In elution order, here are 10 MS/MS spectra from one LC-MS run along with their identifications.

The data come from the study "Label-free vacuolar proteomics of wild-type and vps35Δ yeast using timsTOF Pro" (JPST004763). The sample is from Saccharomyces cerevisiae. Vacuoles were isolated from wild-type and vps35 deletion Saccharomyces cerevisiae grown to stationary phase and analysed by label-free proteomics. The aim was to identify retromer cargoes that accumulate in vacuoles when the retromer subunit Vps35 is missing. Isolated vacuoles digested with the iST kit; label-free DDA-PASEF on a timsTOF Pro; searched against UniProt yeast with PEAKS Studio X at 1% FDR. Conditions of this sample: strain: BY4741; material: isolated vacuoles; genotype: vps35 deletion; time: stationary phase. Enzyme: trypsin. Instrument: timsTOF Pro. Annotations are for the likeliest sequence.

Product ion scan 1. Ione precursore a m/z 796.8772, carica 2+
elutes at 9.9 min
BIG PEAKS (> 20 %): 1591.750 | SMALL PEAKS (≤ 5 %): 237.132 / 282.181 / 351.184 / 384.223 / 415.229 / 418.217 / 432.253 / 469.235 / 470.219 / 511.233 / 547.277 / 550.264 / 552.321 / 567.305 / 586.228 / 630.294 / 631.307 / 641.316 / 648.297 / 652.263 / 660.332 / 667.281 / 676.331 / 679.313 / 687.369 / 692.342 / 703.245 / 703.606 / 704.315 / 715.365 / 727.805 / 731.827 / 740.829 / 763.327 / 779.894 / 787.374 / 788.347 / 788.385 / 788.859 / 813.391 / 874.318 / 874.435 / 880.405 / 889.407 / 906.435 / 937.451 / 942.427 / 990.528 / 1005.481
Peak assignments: 237.132 -> b2, 351.184 -> b3, 415.229 -> y4-17, 432.253 -> y4, 547.277 -> y5, 676.331 -> y6, 788.385 -> precursor-17^2, 813.391 -> y7
Call: HVNMGQIHEDSIGR
Confidence: 90%
Precursor error: -8.0 ppm
Intensity explained: 9%
Cleavages seen: 6 of 13
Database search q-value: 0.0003

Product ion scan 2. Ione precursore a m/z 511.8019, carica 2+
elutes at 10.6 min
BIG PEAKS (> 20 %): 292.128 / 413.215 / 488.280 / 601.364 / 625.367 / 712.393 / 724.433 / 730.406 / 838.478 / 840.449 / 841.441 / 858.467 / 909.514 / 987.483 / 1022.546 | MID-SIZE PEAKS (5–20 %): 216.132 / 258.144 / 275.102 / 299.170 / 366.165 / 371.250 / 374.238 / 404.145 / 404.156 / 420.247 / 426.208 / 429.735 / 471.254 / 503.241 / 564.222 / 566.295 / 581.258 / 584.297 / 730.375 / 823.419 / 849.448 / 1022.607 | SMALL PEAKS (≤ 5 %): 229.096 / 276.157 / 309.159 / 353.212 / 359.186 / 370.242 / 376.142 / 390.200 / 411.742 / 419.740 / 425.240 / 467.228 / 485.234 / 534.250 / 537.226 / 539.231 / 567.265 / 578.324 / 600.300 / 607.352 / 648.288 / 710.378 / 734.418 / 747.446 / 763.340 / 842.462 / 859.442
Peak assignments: 258.144 -> y2-18, 276.157 -> y2, 299.170 -> b3, 413.215 -> y3, 419.740 -> y7^2, 607.352 -> y5-18, 625.367 -> y5, 724.433 -> y6, 747.446 -> b7, 838.478 -> y7, 909.514 -> y8
Call: IANVLVHEK
Confidence: 99%
Precursor error: -2.7 ppm
Intensity explained: 22%
Cleavages seen: 6 of 8
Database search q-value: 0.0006
Protein match: Replication factor C subunit 3 (RFC3, P38629)
Protein's organism: Saccharomyces cerevisiae
Likely interfering peptide: YQELNNLK/2 at m/z 511.27, with 292.128 -> b2, 374.238 -> y3, 488.280 -> y4, 601.364 -> y5, 730.406 -> y6, 858.467 -> y7

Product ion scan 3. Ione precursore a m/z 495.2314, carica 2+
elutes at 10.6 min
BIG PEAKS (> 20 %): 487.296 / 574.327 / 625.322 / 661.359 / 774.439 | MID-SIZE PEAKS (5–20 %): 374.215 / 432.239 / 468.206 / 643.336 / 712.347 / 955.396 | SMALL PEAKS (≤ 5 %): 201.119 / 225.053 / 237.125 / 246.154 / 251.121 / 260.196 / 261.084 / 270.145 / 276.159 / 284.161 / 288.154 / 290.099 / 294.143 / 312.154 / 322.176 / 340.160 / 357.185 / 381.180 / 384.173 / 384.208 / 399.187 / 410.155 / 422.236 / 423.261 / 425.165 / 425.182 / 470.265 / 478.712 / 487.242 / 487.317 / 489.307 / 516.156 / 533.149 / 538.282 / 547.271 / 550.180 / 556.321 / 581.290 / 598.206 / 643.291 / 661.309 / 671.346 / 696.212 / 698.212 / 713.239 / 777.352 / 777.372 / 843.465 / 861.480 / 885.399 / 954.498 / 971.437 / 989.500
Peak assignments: 260.196 -> y2, 261.084 -> b2-17, 423.261 -> y3, 538.282 -> y4, 550.180 -> b5-17, 625.322 -> y5, 712.347 -> y6, 713.239 -> b6-17
Call: NYSSDYLK
Confidence: 90%
Precursor error: -1.9 ppm
Intensity explained: 15%
Cleavages seen: 5 of 7
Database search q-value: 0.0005
Protein match: Actin-like protein ARP8 (ARP8, Q12386)
Protein's organism: Saccharomyces cerevisiae
Likely interfering peptide: ESLSSLQAR/2 at m/z 495.76, with 246.154 -> y2, 374.215 -> y3, 487.296 -> y4, 574.327 -> y5, 661.359 -> y6, 774.439 -> y7, 861.480 -> y8

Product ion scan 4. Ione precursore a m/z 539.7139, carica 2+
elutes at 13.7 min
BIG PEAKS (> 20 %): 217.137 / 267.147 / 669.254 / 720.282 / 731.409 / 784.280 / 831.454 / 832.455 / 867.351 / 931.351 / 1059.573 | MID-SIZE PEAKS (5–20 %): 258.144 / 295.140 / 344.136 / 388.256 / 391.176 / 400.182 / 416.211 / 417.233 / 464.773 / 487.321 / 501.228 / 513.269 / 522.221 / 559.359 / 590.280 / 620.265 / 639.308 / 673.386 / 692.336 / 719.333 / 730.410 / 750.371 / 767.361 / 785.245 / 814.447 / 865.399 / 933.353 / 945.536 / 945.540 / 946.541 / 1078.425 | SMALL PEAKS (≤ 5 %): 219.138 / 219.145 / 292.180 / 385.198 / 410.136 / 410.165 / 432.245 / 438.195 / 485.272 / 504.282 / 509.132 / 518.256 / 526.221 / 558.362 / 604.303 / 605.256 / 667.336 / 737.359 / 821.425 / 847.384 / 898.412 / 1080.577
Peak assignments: 258.144 -> y2-18, 267.147 -> a2, 295.140 -> b2, 391.176 -> y3, 410.136 -> int(FDM[Oxidation]), 410.165 -> b3, 509.132 -> int(DM[Oxidation]MD), 522.221 -> y4, 605.256 -> y5-64, 669.254 -> y5, 720.282 -> y6-64, 784.280 -> y6, 785.245 -> b6-18, 867.351 -> y7-64, 931.351 -> y7
Call: FFDM[Oxidation]MDEK
Confidence: 90%
Could also be: FFDMM[Oxidation]DEK, 10%
Same sequence; the site is what is uncertain.
Precursor error: -1.4 ppm
Intensity explained: 31%
Cleavages seen: 5 of 7
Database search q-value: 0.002
Protein match: Probable intramembrane protease YKL100C (YKL100C, P34248)
Protein's organism: Saccharomyces cerevisiae

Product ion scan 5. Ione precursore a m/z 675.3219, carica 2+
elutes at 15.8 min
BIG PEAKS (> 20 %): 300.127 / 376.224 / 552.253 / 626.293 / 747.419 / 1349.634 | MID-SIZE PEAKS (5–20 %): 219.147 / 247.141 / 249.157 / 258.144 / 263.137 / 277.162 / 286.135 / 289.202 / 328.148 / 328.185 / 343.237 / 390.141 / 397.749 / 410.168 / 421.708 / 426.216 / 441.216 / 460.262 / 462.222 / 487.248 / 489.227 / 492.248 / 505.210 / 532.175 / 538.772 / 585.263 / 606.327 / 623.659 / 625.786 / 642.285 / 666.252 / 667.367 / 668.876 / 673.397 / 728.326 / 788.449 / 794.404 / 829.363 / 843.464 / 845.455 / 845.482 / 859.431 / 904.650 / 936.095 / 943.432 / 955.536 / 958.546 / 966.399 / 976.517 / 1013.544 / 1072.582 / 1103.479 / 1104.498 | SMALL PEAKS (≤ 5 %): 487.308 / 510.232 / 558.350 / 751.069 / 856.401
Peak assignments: 219.147 -> a2, 247.141 -> b2, 258.144 -> y2-18, 462.222 -> y4, 552.253 -> y9^2, 625.786 -> y10^2, 728.326 -> y6, 1103.479 -> y9, 1349.634 -> precursor
Call: VFFDIEHGEEK
Confidence: 90%
Precursor error: -0.5 ppm
Intensity explained: 26%
Cleavages seen: 4 of 10
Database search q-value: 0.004
Protein match: Peptidyl-prolyl cis-trans isomerase B (CPR2, P23285)
Protein's organism: Saccharomyces cerevisiae

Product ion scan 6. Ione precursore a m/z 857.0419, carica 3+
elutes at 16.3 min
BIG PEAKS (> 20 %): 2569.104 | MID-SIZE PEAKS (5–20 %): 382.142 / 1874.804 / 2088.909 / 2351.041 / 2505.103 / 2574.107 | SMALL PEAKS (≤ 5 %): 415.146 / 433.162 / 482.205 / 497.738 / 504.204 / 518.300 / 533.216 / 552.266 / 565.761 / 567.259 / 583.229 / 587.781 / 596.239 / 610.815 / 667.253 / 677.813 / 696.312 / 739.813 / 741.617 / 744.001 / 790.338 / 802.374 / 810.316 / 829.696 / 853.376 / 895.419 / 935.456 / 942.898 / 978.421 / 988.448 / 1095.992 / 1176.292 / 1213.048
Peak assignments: 382.142 -> b3, 565.761 -> b10^2, 596.239 -> b5, 978.421 -> y18-18^2, 1874.804 -> y17, 2088.909 -> y19, 2351.041 -> y21, 2569.104 -> precursor
Call: M[Oxidation]AYVDVINAHMGADDDTTLDEEK
Confidence: 90%
Precursor error: +1.7 ppm
Intensity explained: 70%
Cleavages seen: 6 of 22
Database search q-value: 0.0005
Protein match: Outer spore wall assembly protein SHE10 (SHE10, P53075)
Protein's organism: Saccharomyces cerevisiae

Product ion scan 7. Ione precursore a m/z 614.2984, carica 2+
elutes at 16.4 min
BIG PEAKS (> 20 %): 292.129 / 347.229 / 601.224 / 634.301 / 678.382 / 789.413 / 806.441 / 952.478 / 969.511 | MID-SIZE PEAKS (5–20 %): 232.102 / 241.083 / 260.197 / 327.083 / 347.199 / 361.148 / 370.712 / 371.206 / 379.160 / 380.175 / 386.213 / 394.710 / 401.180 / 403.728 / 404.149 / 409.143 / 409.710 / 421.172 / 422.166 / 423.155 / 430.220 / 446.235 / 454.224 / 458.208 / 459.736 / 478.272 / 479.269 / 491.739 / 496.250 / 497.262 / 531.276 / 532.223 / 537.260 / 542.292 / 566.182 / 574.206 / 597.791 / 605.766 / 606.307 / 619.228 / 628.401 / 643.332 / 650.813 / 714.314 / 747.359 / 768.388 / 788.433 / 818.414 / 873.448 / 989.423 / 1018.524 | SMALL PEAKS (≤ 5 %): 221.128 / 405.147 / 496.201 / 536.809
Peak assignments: 241.083 -> b2-18, 260.197 -> y2, 292.129 -> int(YQ), 347.229 -> y3, 361.148 -> int(YQS-18), 379.160 -> int(YQS), 403.728 -> y7^2, 404.149 -> b3-18, 421.172 -> int(EYQ), 478.272 -> y4, 619.228 -> b5-18, 678.382 -> y6, 788.433 -> y7-18, 789.413 -> y7-17, 806.441 -> y7, 952.478 -> y8-17, 969.511 -> y8
Call: EEYQSLMSLK
Confidence: 99%
Precursor error: -2.5 ppm
Intensity explained: 50%
Cleavages seen: 6 of 9
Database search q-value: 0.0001
Protein match: Structural maintenance of chromosomes protein 1 (SMC1, P32908)
Protein's organism: Saccharomyces cerevisiae

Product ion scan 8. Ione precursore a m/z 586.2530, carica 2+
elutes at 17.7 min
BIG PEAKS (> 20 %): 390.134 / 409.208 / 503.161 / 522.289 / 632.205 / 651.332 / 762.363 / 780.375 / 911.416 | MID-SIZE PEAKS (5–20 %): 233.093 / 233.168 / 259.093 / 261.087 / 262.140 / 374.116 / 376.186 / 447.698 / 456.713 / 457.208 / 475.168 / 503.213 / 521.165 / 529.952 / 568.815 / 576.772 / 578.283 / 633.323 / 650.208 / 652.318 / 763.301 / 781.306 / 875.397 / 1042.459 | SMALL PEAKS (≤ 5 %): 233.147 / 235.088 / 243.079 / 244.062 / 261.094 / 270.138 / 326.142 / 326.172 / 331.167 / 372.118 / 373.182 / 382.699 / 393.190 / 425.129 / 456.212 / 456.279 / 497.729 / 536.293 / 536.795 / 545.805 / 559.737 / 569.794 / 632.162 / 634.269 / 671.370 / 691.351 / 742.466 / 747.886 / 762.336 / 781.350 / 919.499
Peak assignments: 233.093 -> a2, 243.079 -> b2-18, 259.093 -> int(EE), 261.094 -> b2, 262.140 -> y2, 326.172 -> y5^2, 374.116 -> b3-18, 376.186 -> int(IFD), 390.134 -> int(MEE), 409.208 -> y3, 447.698 -> y7-17^2, 456.212 -> y7^2, 503.161 -> b4-18, 503.213 -> int(MEEI), 521.165 -> b4, 522.289 -> y4, 632.205 -> b5-18, 633.323 -> y5-18, 650.208 -> b5, 651.332 -> y5, 762.363 -> y6-18, 763.301 -> b6, 780.375 -> y6, 911.416 -> y7, 1042.459 -> y8
Call: EMMEEIFDK
Confidence: 99%
Precursor error: -1.9 ppm
Intensity explained: 74%
Cleavages seen: 7 of 8
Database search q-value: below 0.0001
Protein match: Protein EFR3 (EFR3, Q03653)
Protein's organism: Saccharomyces cerevisiae

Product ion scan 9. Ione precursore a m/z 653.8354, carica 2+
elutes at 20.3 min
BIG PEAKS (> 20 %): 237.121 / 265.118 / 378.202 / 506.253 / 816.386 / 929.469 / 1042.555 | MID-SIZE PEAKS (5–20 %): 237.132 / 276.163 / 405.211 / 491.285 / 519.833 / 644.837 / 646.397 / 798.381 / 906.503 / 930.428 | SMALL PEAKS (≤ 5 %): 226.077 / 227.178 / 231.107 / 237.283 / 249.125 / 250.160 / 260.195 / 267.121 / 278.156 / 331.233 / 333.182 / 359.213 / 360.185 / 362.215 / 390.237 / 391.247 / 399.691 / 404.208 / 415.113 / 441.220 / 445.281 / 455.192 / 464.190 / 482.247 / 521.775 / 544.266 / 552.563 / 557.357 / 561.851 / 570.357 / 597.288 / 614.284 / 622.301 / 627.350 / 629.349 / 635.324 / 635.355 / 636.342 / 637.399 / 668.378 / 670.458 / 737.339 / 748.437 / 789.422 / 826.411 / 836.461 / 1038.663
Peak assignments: 237.121 -> a2, 249.125 -> int(FT), 265.118 -> b2, 276.163 -> y2, 378.202 -> b3, 390.237 -> int(YLL), 399.691 -> y6-18^2, 405.211 -> y3, 491.285 -> b4, 506.253 -> y4, 521.775 -> y8^2, 636.342 -> b5-18, 644.837 -> precursor-18^2, 798.381 -> y6-18, 816.386 -> y6, 929.469 -> y7, 1042.555 -> y8
Call: TYLLYFTETR
Confidence: 99%
Precursor error: -3.3 ppm
Intensity explained: 72%
Cleavages seen: 6 of 9
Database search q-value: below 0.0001
Protein match: General amino acid permease AGP2 (AGP2, P38090)
Protein's organism: Saccharomyces cerevisiae

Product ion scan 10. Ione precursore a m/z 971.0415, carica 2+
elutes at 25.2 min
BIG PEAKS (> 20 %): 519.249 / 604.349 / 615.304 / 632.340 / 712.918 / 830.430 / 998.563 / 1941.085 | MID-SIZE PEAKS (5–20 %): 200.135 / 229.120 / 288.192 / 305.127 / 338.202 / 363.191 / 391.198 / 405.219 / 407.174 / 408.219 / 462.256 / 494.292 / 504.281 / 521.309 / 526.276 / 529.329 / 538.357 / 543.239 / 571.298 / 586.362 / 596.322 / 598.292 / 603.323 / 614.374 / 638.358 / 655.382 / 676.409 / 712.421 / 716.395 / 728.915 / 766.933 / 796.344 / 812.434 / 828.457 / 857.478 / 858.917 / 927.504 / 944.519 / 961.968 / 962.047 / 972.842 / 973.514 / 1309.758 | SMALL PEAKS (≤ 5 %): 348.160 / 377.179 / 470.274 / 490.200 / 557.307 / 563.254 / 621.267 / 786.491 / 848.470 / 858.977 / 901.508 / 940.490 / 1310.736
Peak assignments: 200.135 -> a2, 229.120 -> int(DL), 391.198 -> b3, 519.249 -> b4, 604.349 -> a5, 615.304 -> b5-17, 632.340 -> b5, 655.382 -> y12^2, 766.933 -> y14-18^2, 786.491 -> y7, 812.434 -> b7-18, 830.430 -> b7, 848.470 -> y15-18^2, 857.478 -> y15^2, 901.508 -> y8, 962.047 -> precursor-18^2, 998.563 -> y9, 1309.758 -> y12, 1941.085 -> precursor
Call: INYQIPTLPDLTGNLIR
Confidence: 99%
Precursor error: -2.4 ppm
Intensity explained: 57%
Cleavages seen: 8 of 16
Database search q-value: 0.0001
Protein match: Uncharacterized protein YMR209C (YMR209C, Q03648)
Protein's organism: Saccharomyces cerevisiae